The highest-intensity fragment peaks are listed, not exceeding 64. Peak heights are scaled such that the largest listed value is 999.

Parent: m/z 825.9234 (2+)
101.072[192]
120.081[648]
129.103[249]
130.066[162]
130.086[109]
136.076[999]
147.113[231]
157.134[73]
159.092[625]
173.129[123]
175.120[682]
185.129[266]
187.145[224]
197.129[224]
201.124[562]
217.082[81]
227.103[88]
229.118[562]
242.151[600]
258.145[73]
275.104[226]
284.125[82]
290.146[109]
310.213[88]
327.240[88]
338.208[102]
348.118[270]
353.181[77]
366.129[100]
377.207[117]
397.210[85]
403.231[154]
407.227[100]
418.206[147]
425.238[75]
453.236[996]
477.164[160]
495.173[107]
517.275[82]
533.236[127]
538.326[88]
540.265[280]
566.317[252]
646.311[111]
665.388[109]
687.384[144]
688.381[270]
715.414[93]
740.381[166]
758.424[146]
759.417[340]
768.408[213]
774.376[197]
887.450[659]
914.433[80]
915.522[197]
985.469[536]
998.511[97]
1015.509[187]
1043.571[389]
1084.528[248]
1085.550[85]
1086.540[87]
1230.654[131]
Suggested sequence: [Acetyl]-SYSDIQSLAQLLDR [high]
Modified residues: acetylation on the N-terminus; Mass error: +3.7 ppm; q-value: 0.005; Source protein: PIH1D1/2/3 CS-like domain-containing protein (Tb03.26J7.720, Q580K1); Location: 2-15; Protein's organism: Trypanosoma brucei; Neutral mass: 1649.832 Da; Order not fixed by the main ion series: S1-D4, S7-L8, A9-L11
Labelled peaks: Imm-Q at 101.072; Imm-Y at 136.076; y1+ at 175.120; b2-H2O+ at 275.104; y2+ at 290.146; int YSD-H2O at 348.118; int YSD at 366.129; y3+ at 403.231; b4-H2O+ at 477.164; b4+ at 495.173; y6+ at 715.414; y8+ at 915.522; y9+ at 1043.571

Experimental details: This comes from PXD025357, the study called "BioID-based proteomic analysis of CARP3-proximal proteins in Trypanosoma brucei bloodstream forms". Sample origin: Trypanosoma brucei. The sample: material: cells; time: bloodstream form. Digested with trypsin. For these measurements the instrument was Q Exactive. The peak lists were processed by MaxQuant, which moves fragments of known charge to their 1+ m/z.